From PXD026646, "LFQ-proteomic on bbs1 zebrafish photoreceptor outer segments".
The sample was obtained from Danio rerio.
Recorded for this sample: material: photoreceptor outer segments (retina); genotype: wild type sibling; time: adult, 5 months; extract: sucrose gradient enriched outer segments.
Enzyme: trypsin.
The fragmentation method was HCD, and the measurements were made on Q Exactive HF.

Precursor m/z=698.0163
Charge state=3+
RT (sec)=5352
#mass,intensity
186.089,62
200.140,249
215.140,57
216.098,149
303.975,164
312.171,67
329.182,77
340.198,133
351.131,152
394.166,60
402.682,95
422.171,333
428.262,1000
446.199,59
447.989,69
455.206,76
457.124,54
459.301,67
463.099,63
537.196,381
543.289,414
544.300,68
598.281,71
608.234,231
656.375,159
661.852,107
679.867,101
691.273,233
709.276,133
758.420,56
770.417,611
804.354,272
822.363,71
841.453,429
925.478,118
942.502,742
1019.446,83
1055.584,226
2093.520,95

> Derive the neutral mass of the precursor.
2091.027 Da, found by subtracting 1.00728 from the m/z and multiplying the difference by 3.

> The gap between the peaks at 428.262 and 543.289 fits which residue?
Between the peaks lies a gap of 115.027, matching aspartate (D), for which the residue mass is 115.027.

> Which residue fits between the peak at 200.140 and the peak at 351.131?
Taking the difference yields 150.991, in agreement with cysteine (C) with trioxidation, residue mass 150.994.

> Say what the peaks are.
428.26 y4, 543.29 y5, 656.38 y6, 770.42 y7, 841.45 y8, 942.50 y9, 1055.58 y10, 200.14 b2, 351.13 b3, 422.17 b4, 537.20 b5, 608.23 b6, 709.28 b7, 822.36 b8, 455.21 b9²⁺, 925.48 y9-NH3, 691.27 b7-H2O, 804.35 b8-H2O, 402.68 b8-H2O²⁺, 446.20 b9-H2O²⁺, 1019.45 b10-H2O, 186.09 int. AN, 215.14 int. TL, 216.10 int. SQ, 329.18 int. LSQ

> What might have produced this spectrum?
1. KAC(triox)ADATLSQITANIDPVGR - 0.85

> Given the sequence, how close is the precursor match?
Calc. m/z 698.0162, error +0.2 ppm.